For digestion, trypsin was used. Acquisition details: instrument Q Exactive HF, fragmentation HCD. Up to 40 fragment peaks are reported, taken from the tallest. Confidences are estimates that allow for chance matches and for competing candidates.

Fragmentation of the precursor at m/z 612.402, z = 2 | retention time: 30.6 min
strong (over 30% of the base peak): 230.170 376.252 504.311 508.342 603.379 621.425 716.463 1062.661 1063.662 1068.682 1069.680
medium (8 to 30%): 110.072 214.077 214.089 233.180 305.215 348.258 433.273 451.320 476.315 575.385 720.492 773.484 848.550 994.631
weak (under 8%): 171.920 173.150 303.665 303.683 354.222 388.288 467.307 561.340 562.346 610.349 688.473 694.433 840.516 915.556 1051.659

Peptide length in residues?
7 residues in total.

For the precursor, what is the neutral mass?
Multiplying (m/z − 1.00728) by 2 gives a neutral mass of 1222.789 Da.

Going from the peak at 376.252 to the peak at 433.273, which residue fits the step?
Difference 57.021, in line with glycine (G) (residue mass 57.021).

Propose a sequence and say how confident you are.
(tmtpro)-AGAVIGK(tmtpro), probability 98%

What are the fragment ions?
- cleaved tag, 305.215
- a_1, 348.258
- b_1, 376.252
- b_2, 433.273
- y_1, 451.320
- a_3, 476.315
- b_3, 504.311
- y_2, 508.342
- a_4, 575.385
- b_4, 603.379
- y_3, 621.425
- b_5, 716.463
- y_4, 720.492
- b_6, 773.484
- y_6, 848.550

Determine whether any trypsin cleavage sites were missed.
None were missed.